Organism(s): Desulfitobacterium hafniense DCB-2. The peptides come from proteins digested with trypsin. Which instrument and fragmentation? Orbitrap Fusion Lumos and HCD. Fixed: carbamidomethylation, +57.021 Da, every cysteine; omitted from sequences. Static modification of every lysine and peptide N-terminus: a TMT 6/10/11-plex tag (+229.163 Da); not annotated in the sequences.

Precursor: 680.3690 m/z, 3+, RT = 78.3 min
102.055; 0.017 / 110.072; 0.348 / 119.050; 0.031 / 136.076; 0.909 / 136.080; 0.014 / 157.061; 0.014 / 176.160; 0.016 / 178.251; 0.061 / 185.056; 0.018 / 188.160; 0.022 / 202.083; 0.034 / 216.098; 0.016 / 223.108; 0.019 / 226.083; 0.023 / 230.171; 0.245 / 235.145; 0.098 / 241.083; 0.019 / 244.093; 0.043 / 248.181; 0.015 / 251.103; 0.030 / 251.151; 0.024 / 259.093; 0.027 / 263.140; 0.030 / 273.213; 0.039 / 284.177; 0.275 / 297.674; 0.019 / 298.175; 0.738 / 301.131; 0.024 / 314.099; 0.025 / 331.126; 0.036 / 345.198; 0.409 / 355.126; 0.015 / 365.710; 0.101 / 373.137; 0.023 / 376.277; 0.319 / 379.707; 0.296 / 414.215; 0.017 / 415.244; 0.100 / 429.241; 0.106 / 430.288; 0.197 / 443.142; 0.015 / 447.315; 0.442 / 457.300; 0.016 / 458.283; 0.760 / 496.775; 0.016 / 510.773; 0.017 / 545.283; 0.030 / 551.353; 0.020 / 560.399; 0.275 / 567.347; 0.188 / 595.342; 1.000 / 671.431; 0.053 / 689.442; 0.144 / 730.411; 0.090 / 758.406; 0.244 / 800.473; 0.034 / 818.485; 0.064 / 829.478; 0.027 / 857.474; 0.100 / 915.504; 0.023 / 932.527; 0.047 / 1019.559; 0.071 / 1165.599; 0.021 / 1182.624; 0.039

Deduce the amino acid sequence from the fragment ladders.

The 3+ precursor ion, m/z 680.3690, has neutral mass 2038.085 Da.

y series from the C-terminal end, starting value H2O + H+ (19.018):
y1 376.277: +357.259 = K(+229.16)
y2 447.315: +71.038 = A
y3 560.399: +113.084 = L/I
y4 689.442: +129.043 = E
y5 818.485: +129.043 = E
y6 932.527: +114.042 = N
y7 1019.559: +87.032 = S
y8 1182.624: +163.065 = Y
From the last y ion to the intact peptide (MH+): 856.47 = a gap of unknown composition

b ladder as read from the N-terminus, with a proton (1.007) as the base:
b1 345.198: +344.191 = D with the terminal +229.16
b2 458.283: +113.085 = L/I
b3 595.342: +137.059 = H
b4 758.406: +163.064 = Y
b5 857.474: +99.068 = V

The sequence assigned to this spectrum is DIHYVYSNEELAK, and its computed mass is 2038.078 Da. These steps cannot tell L from I.

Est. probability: 99%
Labelled peaks:
* 595.342 = b3
* 136.076 = imm. Y
* 458.283 = b2
* 298.175 = b3^2
* 447.315 = y2
* 345.198 = b1
* 110.072 = imm. H
* 376.277 = y1
* 379.707 = b4^2
* 560.399 = y3
* 230.171 = cleaved tag
* 758.406 = b4
* 430.288 = a2
* 567.347 = a3
* 689.442 = y4
* 429.241 = b5^2
* 857.474 = b5
* 235.145 = int. YV-CO
* 730.411 = a4
* 1019.559 = y7
* 818.485 = y5
* 671.431 = y4-H2O
* 932.527 = y6
* 244.093 = int. NE
* 1182.624 = y8
* 331.126 = int. SNE
* 800.473 = y5-H2O
* 202.083 = int. SN
* 263.140 = int. YV
* 251.103 = int. YS
* 545.283 = b7-H2O^2
* 259.093 = int. EE
* 829.478 = a5
* 301.131 = int. HY
* 251.151 = int. IH
* 226.083 = int. NE-H2O
* 373.137 = int. NEE
* 915.504 = y6-NH3
* 1165.599 = y8-NH3
* 241.083 = int. EE-H2O
* 223.108 = int. YS-CO
* 414.215 = int. IHY
* 102.055 = imm. E
* 510.773 = b6^2
* 216.098 = int. NE-CO
* 355.126 = int. NEE-H2O